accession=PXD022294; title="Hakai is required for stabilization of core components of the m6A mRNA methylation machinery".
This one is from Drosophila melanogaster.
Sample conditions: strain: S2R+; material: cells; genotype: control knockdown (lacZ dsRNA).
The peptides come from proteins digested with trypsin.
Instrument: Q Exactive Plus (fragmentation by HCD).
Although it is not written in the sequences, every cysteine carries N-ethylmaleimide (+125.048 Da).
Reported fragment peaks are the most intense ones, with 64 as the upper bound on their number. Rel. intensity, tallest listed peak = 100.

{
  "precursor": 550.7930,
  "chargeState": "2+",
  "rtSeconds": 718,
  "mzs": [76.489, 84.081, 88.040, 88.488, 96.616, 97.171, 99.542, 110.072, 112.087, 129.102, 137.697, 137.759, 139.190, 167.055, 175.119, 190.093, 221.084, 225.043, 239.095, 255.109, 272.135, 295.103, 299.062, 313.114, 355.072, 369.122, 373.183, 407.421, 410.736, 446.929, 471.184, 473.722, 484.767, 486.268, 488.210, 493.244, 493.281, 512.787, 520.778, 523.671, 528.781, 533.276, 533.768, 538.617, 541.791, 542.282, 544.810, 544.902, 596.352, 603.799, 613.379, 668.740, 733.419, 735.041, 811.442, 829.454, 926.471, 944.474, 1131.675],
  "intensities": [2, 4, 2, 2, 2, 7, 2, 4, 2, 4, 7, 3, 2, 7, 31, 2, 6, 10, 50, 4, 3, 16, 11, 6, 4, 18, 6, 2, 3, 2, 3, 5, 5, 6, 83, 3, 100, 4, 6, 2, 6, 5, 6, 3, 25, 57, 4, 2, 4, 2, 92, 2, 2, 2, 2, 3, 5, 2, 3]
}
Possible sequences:
  DRTDPNKVR | secure, 99%
PTMs: none; Chemical formula: C44H77N17O16; Precursor mass error: -1.8 ppm; Cleavages seen: 5 of 8; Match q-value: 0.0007; Taxon: Drosophila melanogaster; Precursor neutral mass: 1099.571 Da; Residues the ladder does not order: P5-V8
Peak labels:
m/z 175.119: y(1)
m/z 613.379: y(5)
m/z 829.454: y(7)
m/z 493.281: y(8)²⁺
m/z 272.135: b(2)
m/z 373.183: b(3)
m/z 488.210: b(4)
m/z 926.471: b(8)
m/z 596.352: y(5)-NH3
m/z 811.442: y(7)-H2O
m/z 484.767: y(8)-NH3²⁺
m/z 255.109: b(2)-NH3
m/z 471.184: b(4)-NH3
m/z 88.040: a(1)
m/z 541.791: parent-H2O²⁺
m/z 542.282: parent-NH3²⁺
m/z 84.081: immonium K-NH3
m/z 112.087: immonium R-NH3